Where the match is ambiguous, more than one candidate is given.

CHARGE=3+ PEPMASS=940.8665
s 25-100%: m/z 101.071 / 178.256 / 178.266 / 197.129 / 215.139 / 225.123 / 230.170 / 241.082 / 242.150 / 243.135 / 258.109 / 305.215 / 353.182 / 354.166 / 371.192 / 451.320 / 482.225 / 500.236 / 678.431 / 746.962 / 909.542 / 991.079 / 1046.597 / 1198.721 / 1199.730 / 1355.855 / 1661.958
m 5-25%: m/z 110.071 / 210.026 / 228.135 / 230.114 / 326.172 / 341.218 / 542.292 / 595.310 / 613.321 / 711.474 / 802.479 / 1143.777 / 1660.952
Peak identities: 101.07 [immonium Q]; 110.07 [immonium H]; 197.13 [PV internal]; 215.14 [a2]; 225.12 [b2-H2O]; 228.14 [VQ internal]; 230.11 [QE-CO internal]; 242.15 [LQ internal]; 243.14 [b2]; 258.11 [QE internal]; 305.22 [tag ion]; 326.17 [PVE internal]; 341.22 [LVQ internal]; 353.18 [b3-H2O]; 354.17 [b3-NH3]; 371.19 [b3]; 451.32 [y1]; 482.23 [b4-H2O]; 500.24 [b4]; 595.31 [b5-H2O]; 613.32 [b5]; 678.43 [y6(2+)]; 711.47 [y3]; 746.96 [y7(2+)]; 802.48 [y8-H2O(2+)]; 909.54 [y10(2+)]; 991.08 [y11(2+)]; 1046.60 [y12-NH3(2+)]; 1143.78 [y4]; 1355.86 [y6]
Call: ELQELVQYPVEHPDK(tmtpro)FLK(tmtpro)
Assignment confidence: very strong, 99%
Precursor mass error: +2.1 ppm | Intensity explained: 81% | Backbone bonds with an ion: 11 of 17 | Protein: Transitional endoplasmic reticulum ATPase (Vcp, Q01853) | Measured neutral mass: 2819.578 Da

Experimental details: Sample source (organism): Mus musculus. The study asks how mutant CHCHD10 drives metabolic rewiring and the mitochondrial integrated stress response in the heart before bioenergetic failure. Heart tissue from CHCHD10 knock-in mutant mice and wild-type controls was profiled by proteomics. Enzyme used for proteolysis: trypsin. Fragment spectra were generated by HCD and measured on Orbitrap Fusion Lumos.